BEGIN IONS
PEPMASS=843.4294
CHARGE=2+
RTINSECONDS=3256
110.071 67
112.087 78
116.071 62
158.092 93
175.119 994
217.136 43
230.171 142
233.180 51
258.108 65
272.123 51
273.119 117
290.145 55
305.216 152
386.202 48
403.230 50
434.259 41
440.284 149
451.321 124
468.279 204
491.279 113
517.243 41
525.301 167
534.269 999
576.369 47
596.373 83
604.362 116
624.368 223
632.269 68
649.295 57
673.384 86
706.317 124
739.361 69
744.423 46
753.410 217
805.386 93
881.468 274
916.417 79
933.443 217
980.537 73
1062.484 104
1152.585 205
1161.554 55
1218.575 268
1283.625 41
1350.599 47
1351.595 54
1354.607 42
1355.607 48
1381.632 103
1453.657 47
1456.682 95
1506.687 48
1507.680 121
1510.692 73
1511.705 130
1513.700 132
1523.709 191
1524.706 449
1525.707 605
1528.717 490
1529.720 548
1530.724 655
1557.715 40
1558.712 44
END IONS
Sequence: [TMTpro]-YGVEQVGDMIDR
Certainty: confident
Molecular formula: C66[13C]7H117N17[15N]2O24S
Mass error: +1.6 ppm
Bonds covered: 11 of 11
Stretches of unproven order: none
Labelled peaks:
175.119: y1
290.145: y2
403.230: y3
534.269: y4
649.295: y5
706.317: y6
805.386: y7
933.443: y8
1062.484: y9
1161.554: y10
1218.575: y11
468.279: b1
525.301: b2
624.368: b3
753.410: b4
881.468: b5
980.537: b6
1152.585: b8
1283.625: b9
158.092: y1-NH3
273.119: y2-NH3
386.202: y3-NH3
517.243: y4-NH3
632.269: y5-NH3
916.417: y8-NH3
440.284: a1
596.373: a3
258.108: int EQ
272.123: int VGD
112.087: imm. R-NH3
305.216: whole tag

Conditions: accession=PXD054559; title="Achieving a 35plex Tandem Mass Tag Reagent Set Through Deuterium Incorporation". Species of origin: Homo sapiens. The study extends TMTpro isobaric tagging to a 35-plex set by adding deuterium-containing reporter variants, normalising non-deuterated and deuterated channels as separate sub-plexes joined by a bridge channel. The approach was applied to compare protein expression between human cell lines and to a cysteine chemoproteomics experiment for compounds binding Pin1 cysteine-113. The sample: material: cells. Protein cleavage by trypsin. Fragmentation was carried out by HCD.